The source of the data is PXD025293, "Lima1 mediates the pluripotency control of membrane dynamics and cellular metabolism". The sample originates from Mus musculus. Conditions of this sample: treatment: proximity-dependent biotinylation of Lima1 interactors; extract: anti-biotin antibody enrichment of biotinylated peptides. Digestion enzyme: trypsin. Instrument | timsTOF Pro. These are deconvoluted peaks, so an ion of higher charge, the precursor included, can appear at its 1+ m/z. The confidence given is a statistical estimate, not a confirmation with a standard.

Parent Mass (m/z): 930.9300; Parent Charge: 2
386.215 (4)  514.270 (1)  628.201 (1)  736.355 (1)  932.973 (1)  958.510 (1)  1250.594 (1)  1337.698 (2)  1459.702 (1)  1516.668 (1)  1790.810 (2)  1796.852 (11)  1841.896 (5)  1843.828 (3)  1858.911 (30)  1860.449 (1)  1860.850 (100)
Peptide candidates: {"APGGAC[+57.0215]M[+15.9949]QNAM[+15.9949]LLQPNR": "tentative"}
Observed mass: 1859.845 Da
Annotated peaks: 386.215 [y_3]; 514.270 [y_4]; 958.510 [y_8]; 1860.850 [precursor]